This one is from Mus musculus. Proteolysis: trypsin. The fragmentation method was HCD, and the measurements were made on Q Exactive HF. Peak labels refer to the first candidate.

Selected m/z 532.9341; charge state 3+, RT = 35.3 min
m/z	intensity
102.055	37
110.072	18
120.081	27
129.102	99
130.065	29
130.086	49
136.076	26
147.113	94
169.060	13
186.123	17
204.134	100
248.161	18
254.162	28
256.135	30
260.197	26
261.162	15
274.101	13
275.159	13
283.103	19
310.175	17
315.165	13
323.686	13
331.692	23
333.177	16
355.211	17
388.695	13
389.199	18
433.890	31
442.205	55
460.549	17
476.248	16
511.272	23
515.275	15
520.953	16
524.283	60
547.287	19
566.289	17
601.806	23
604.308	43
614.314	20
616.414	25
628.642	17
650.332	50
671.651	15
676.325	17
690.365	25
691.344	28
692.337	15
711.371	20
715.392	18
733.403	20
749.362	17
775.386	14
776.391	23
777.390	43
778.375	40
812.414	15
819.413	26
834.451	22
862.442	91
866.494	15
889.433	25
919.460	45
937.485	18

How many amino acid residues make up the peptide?
14 residues long.

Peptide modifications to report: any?
None to report.

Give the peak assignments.
147.113: y1 +K
248.161: y2 +T
476.248: y4 +NN
547.287: y5 +A
604.308: y6 +G
691.344: y7 +S
778.375: y8 +S
749.362: y13(2+)
690.365: b5
819.413: b6 +E
129.102: y1-H2O
130.086: y1-NH3
889.433: b7-NH3
102.055: immonium E
120.081: immonium F

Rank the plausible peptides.
VFRTWESSGANNTK [almost certain]

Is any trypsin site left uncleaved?
Yes; the enzyme missed 1, after R3.

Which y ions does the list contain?
y1, y2, y4, y5, y6, y7, y8 and y13.